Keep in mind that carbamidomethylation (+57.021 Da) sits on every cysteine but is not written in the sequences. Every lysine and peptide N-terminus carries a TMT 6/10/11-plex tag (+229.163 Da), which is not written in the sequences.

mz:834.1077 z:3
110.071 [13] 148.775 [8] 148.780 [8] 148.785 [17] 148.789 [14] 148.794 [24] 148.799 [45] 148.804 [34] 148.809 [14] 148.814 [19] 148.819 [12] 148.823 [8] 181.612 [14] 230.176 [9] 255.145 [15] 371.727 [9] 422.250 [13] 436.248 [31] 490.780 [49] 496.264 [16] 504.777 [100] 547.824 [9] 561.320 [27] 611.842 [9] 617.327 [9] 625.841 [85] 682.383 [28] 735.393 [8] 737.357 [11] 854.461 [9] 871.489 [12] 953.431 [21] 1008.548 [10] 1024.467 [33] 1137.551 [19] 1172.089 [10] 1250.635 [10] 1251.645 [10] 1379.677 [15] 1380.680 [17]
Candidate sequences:
1. VRQEEHIELIASENYTSPR (0.99)
Error: +3.7 ppm; Bonds covered: 9 of 18; Protein match: Serine hydroxymethyltransferase (glyA, Q8XA55); Precursor neutral mass: 2499.301 Da
Marked peaks:
737.36	y6
953.43	y8
1024.47	y9
1137.55	y10
1250.64	y11
1379.68	y12
371.73	b4++
871.49	b5
436.25	b5++
1008.55	b6
504.78	b6++
561.32	b7++
625.84	b8++
682.38	b9++
255.15	y2-NH3
854.46	b5-NH3
496.26	b6-NH3++
617.33	b8-NH3++
110.07	imm H
1251.65	y11 iso1
1380.68	y12 iso1

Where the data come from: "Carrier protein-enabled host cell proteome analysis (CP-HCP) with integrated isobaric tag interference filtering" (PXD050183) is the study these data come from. Sample organism: Escherichia coli. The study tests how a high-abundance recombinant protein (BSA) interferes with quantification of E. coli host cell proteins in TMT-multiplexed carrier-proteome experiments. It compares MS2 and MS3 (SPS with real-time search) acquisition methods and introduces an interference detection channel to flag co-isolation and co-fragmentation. Recorded for this sample: strain: DH5-alpha; material: cell lysate digest; medium: LB broth. The proteins had been digested by trypsin. Recorded with HCD fragmentation (instrument: Orbitrap Fusion).